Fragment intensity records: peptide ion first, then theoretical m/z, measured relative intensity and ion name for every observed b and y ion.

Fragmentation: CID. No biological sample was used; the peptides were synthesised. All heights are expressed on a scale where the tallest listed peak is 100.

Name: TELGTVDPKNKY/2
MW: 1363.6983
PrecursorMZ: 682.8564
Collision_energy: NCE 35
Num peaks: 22
231.098 9 b2
310.176 3 y2
344.182 4 b3
401.203 2 b4
424.219 5 y3
482.759 1 y8^2
502.251 6 b5
511.269 5 y9^2
552.314 2 y4
567.811 43 y10^2
592.320 20 b11^2
601.319 20 b6
632.333 5 y11^2
649.367 100 y5
716.346 30 b7
764.394 13 y6
863.462 9 y7
941.494 2 b9
964.510 5 y8
1021.531 14 y9
1055.537 4 b10
1134.615 7 y10

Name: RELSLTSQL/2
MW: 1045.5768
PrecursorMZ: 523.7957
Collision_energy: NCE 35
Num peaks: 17
260.160 17 y2
286.151 3 b2
300.179 1 b5^2
347.193 30 y3
350.703 31 b6^2
394.219 9 b7^2
399.235 14 b3
448.240 35 y4
458.248 100 b8^2
486.267 10 b4
561.324 6 y5
599.351 63 b5
648.356 8 y6
700.399 89 b6
761.440 2 y7
787.431 33 b7
915.489 31 b8

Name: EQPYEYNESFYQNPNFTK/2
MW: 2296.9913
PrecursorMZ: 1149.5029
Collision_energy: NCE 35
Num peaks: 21
395.229 2 y3
606.325 18 y5
647.267 2 b5
720.367 18 y6
810.330 3 b6
848.426 9 y7
924.373 1 b7
1011.489 23 y8
1020.952 100 y16^2
1053.416 3 b8
1084.982 3 y17^2
1158.558 3 y9
1245.590 15 y10
1287.516 4 b10
1374.632 5 y11
1450.580 3 b11
1488.675 12 y12
1578.638 4 b12
1651.739 12 y13
1692.681 4 b13
1780.781 3 y14

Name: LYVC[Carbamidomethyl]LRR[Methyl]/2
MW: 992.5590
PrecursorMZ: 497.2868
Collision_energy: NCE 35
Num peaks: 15
189.135 62 y1
277.155 66 b2
309.679 8 y4^2
345.236 10 y2
359.213 35 y5^2
376.223 11 b3
403.223 1 b6^2
440.745 46 y6^2
458.320 12 y3
536.254 22 b4
618.350 22 y4
649.338 17 b5
717.419 18 y5
805.439 100 b6
880.482 1 y6

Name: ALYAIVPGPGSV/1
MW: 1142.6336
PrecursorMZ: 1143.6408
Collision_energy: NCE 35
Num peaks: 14
359.193 4 y4
416.214 1 y5
419.229 1 b4
513.267 100 y6
532.313 3 b5
612.335 16 y7
631.381 10 b6
725.419 2 y8
728.434 3 b7
785.456 4 b8
796.456 2 y9
939.530 23 b10
959.520 2 y10
1026.562 33 b11

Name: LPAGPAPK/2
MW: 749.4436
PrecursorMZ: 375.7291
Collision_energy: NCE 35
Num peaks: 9
211.144 8 b2
244.166 2 y2
282.181 2 b3
319.187 100 y7^2
412.255 2 y4
469.277 5 y5
507.293 2 b6
540.314 27 y6
637.367 11 y7

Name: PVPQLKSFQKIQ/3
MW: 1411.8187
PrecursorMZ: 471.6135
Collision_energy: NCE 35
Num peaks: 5
197.128 38 b2
608.856 100 y10^2
633.882 5 b11^2
658.390 5 y11^2
750.414 5 y6